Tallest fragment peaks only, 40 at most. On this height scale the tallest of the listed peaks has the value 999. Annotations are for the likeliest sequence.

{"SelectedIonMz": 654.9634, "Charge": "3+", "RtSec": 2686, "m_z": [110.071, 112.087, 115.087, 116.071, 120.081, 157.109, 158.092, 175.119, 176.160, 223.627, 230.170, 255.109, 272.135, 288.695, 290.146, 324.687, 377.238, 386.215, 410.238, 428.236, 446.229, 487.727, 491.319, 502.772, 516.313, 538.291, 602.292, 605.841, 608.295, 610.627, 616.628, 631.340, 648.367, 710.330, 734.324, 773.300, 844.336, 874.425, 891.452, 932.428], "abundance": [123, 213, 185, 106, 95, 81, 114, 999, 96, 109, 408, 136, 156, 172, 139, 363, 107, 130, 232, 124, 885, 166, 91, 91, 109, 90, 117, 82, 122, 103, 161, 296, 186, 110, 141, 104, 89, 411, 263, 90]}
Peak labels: [(175.12, "y1"), (290.15, "y2"), (223.63, "y3 2+"), (377.24, "b1"), (648.37, "b3"), (324.69, "b3 2+"), (891.45, "b5"), (446.23, "b5 2+"), (502.77, "b6 2+"), (538.29, "b7 2+"), (157.11, "y1-H2O"), (158.09, "y1-NH3"), (272.14, "y2-H2O"), (428.24, "y3-H2O"), (487.73, "y8-H3PO4 2+"), (516.31, "b2-NH3"), (631.34, "b3-NH3"), (874.43, "b5-NH3"), (710.33, "b10-H3PO4 2+"), (112.09, "imm. R-NH3"), (120.08, "imm. F"), (230.17, "intact tag")]
Candidate sequences:
* [TMT6plex]-FRDQDLAS[Phospho]C[Carbamidomethyl]DRDR: almost certain
Modified residues: a TMT 6/10/11-plex tag on the N-terminus, phosphorylation on S8 and carbamidomethylation on C9 | Elemental formula: C73[13C]4H125N25[15N]O30PS | Monoisotopic mass: 1961.8618 Da | Precursor error: +3.4 ppm | Share of listed intensity explained: 71% | Bonds covered: 8 of 12 | From protein: Putative RNA-binding protein Luc7-like 2 (LUC7L2, Q9Y383) | Protein positions: 340-352 | Taxon: Homo sapiens | Measured neutral mass: 1961.868 Da | Residues the ladder does not order: R2-D3, Q4-D5, S8-D10

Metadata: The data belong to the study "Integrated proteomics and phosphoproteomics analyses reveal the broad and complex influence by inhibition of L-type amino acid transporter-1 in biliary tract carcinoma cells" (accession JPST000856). Species sampled: Homo sapiens. The sample: strain: KKU-100; material: biliary tract cancer cells; extract: IMAC phosphopeptide enrichment. Enzyme: trypsin. Spectra from Q Exactive.